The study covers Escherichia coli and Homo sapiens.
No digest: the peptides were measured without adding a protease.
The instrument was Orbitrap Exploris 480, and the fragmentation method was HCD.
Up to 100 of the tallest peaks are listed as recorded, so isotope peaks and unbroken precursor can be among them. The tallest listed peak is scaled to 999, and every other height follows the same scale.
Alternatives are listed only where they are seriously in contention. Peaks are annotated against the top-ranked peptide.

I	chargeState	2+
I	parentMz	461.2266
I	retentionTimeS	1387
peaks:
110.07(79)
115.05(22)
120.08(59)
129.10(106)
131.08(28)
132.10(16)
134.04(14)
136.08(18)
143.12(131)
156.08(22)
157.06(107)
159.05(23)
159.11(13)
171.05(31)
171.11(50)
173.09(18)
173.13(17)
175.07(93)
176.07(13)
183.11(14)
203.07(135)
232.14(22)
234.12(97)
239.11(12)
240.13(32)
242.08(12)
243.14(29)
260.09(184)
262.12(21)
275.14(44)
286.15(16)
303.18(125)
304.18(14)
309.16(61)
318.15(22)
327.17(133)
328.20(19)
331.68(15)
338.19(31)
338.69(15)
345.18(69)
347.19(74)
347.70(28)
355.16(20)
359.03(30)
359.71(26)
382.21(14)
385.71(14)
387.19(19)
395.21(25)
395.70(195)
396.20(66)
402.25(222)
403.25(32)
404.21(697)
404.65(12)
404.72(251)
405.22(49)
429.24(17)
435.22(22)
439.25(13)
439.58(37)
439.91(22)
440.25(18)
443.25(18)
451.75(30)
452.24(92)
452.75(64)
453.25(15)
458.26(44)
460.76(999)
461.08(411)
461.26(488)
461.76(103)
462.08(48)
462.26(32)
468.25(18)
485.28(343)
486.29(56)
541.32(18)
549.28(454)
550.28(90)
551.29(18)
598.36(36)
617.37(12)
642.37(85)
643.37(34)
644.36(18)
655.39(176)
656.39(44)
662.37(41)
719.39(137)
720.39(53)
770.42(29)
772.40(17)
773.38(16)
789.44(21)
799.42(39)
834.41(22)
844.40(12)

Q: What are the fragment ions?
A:
a2	175.07
a2 isotope	176.07
b2	203.07
y2	232.14
b3-H2O	242.08
y5-CH4SO^2+	243.14
b3	260.09
y5^2+	275.14
y3-NH3	286.15
y3	303.18
y3 isotope	304.18
int. GIM(ox)	318.15
y6^2+	331.68
b4-H2O	355.16
y4	402.25
y4 isotope	403.25
y5-CH4SO	485.28
y5-CH4SO isotope	486.29
y5	549.28
y5 isotope	550.28
y5 2nd isotope	551.29
y6-CH4SO	598.36
y7-CH4SO	655.39
y7-CH4SO isotope	656.39
y6	662.37
y7	719.39
y7 isotope	720.39
y8-CH4SO	770.42
y8	834.41

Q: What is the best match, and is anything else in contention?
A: SDGIM(ox)VARG
Probability: 0.99
Runners-up: none close